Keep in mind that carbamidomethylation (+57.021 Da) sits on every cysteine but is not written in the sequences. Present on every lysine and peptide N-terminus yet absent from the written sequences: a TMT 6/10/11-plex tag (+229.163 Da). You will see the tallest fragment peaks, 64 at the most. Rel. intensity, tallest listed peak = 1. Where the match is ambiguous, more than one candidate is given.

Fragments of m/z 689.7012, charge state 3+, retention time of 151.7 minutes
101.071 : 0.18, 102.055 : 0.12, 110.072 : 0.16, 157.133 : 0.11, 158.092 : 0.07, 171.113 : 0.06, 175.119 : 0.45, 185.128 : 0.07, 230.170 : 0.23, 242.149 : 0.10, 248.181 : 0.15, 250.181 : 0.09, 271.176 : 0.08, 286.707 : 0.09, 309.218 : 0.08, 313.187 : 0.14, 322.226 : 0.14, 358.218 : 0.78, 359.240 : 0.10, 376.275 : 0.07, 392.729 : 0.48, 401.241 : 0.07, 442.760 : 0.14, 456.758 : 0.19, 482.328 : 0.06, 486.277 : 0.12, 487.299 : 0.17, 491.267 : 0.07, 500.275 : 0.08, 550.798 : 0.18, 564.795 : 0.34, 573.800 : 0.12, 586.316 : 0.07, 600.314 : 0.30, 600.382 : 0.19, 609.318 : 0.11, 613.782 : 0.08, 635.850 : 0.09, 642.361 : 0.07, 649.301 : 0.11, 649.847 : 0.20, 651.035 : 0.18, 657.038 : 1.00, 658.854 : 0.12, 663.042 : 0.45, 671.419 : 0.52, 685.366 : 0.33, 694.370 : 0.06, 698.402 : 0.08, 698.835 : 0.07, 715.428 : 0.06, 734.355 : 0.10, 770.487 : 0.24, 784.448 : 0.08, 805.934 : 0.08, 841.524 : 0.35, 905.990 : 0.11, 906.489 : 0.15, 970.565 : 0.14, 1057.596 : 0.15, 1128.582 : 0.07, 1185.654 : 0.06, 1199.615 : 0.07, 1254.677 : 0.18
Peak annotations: 175.119 -> y1, 359.240 -> y3, 487.299 -> y4, 600.382 -> y5, 671.419 -> y6, 770.487 -> y7, 841.524 -> y8, 970.565 -> y9, 1057.596 -> y10, 1185.654 -> y11, 250.181 -> b2^2, 715.428 -> b4, 358.218 -> b4^2, 613.782 -> b8^2, 649.301 -> b9^2, 698.835 -> b10^2, 734.355 -> b11^2, 158.092 -> y1-17, 271.176 -> y2-17, 1254.677 -> y12-98, 482.328 -> b2-17, 698.402 -> b4-17, 784.448 -> b5-98, 392.729 -> b5-98^2, 456.758 -> b6-98^2, 500.275 -> b7-98^2, 1128.582 -> b8-98, 564.795 -> b8-98^2, 1199.615 -> b9-98, 600.314 -> b9-98^2, 649.847 -> b10-98^2, 685.366 -> b11-98^2, 805.934 -> b13-98^2, 657.038 -> prec-98^3, 157.133 -> internal-AI-28, 171.113 -> internal-AV, 185.128 -> internal-AI, 242.149 -> internal-IQ, 313.187 -> internal-AIQ, 101.071 -> imm. Q, 102.055 -> imm. E, 230.170 -> tag ion
Candidate sequences:
1. LRTDS(+79.97)QSEAVAIQAIR (almost certain, 99%)
Mods: phosphorylation on S5
Elemental formula: C81[13C]4H149N25[15N]O31P
Monoisotopic mass: 2066.0724 Da
Bonds covered: 12 of 15
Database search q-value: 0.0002
Species: Mus musculus
Neutral mass: 2066.082 Da

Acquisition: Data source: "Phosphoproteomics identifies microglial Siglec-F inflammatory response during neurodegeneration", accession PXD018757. Sampled organism(s): Mus musculus. Proteins were cut into peptides with trypsin. Ions fragmented via HCD.